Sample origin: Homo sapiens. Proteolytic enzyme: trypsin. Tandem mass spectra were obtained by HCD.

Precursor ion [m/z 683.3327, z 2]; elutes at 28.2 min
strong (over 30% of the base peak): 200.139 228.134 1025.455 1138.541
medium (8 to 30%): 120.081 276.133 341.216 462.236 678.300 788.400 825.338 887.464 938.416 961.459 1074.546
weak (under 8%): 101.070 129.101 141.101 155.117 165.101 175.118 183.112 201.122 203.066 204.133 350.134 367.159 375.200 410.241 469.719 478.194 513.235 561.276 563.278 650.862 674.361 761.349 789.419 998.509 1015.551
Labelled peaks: y2 +GK = 204.13, y4 +GN = 375.20, y5 +S = 462.24, y6 +T = 563.28, y7 +D = 678.30, y8 +M[+15.9949] = 825.34, y9 +L = 938.42, y9²⁺ = 469.72, y10 +S = 1025.46, y10²⁺ = 513.24, y11 +I = 1138.54, b2 +NI = 228.13, b3 +I = 341.22, y1-H2O = 129.10, y10-CH4SO = 961.46, y11-CH4SO = 1074.55, b4-H2O = 410.24, a2 = 200.14, internal IS-H2O = 183.11, internal IS = 201.12
Peptide: NIISLM[+15.9949]DTSGNGK
How sure: 0.99
Modified residues: oxidation on M6
Chemical formula: C55H96N16O22S
Theoretical neutral mass: 1364.6606 Da
Precursor mass error: -7.1 ppm
Explained intensity: 73%
Cleavages seen: 9 of 12
Protein match: Calpain-9 (CAPN9, O14815)